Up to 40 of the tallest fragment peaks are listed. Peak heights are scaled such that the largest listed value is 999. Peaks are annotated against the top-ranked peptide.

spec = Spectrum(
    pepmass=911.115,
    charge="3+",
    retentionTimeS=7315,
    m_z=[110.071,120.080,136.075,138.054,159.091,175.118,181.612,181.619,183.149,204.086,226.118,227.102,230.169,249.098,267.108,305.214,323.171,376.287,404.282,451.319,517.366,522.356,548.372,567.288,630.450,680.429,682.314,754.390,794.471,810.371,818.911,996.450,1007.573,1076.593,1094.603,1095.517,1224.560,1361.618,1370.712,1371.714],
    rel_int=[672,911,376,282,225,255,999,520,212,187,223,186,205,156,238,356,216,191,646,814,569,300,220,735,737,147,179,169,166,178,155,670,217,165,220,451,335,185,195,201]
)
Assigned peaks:
m/z 175.118: y1 +R
m/z 567.288: y5
m/z 682.314: y6 +D
m/z 810.371: y7 +Q
m/z 996.450: y8 +W
m/z 1095.517: y9 +V
m/z 1224.560: y10 +E
m/z 1361.618: y11 +H
m/z 404.282: b1 +(tmtpro)-V
m/z 517.366: b2 +L
m/z 630.450: b3 +I
m/z 1007.573: b6 +FDD
m/z 1094.603: b7 +S
m/z 1370.712: b9 +FE
m/z 754.390: b10²⁺ +H
m/z 818.911: b11²⁺ +E
m/z 1076.593: b7-H2O
m/z 376.287: a1
m/z 249.098: int(EH-H2O)
m/z 267.108: int(EH)
m/z 110.071: imm H
m/z 120.080: imm F
m/z 159.091: imm W
m/z 305.214: whole tag
m/z 1371.714: b9 M+1
Peptide candidates:
1. (tmtpro)-VLIFDDSFEHEVWQDASSFR 99%
Modified residues: a TMTpro tag on the N-terminus
Calculated mass: 2730.3250 Da
Matched intensity: 64%
Bond coverage: 13 of 19
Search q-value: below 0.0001
Species: Homo sapiens
Precursor neutral mass: 2730.323 Da
Order taken from the database: F4-D6, F8-E9, A16-F19

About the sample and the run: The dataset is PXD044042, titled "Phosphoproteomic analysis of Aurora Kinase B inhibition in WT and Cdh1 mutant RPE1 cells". The material is from Homo sapiens. Experimental condition: strain: RPE1; material: cells; tmt mix: wild type and Cdh1 mutant, barasertib and untreated. The protein sample was treated with trypsin for digestion. Mass spectrometer: Orbitrap Eclipse. Fragmentation method: HCD.